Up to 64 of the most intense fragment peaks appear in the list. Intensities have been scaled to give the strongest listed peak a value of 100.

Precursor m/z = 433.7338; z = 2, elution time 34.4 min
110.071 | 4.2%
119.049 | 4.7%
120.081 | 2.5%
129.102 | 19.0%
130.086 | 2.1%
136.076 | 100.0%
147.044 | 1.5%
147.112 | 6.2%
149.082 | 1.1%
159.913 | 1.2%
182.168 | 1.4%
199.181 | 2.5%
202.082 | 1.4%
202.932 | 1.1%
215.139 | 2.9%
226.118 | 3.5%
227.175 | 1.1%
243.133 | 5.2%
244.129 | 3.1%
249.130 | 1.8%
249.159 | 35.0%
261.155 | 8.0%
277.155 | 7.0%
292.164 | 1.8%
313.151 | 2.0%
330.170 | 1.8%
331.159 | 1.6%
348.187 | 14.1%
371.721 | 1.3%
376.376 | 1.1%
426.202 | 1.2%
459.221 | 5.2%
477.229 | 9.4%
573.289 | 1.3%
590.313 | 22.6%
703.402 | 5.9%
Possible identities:
- YLIESNK | almost certain, 99%
Mods: none; Molecular formula: C39H63N9O13; Intensity explained: 89%; Backbone bonds with an ion: 6 of 6; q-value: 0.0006; Source protein: UDP-glucose:glycoprotein glucosyltransferase 2 (UGGT2, Q9NYU1); Organism: Homo sapiens
Marked peaks: y1-H2O at 129.102; y1-NH3 at 130.086; Imm-Y at 136.076; y1 at 147.112; int LI-CO at 199.181; int SN at 202.082; int IE-CO at 215.139; int LI at 227.175; int IE at 243.133; y2-NH3 at 244.129; a2 at 249.159; y2 at 261.155; b2 at 277.155; y3-NH3 at 331.159; y3 at 348.187; y4-H2O at 459.221; y4 at 477.229; y5-NH3 at 573.289; y5 at 590.313; y6 at 703.402

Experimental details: Taxonomy: Homo sapiens. Recorded for this sample: material: cultured cells incubated with human plasma; treatment: human plasma and biotin (TurboID proximity labeling); extract: streptavidin pull-down of biotinylated proteins. Proteolytic enzyme: trypsin. The instrument in this experiment was Q Exactive; ions were fragmented by HCD.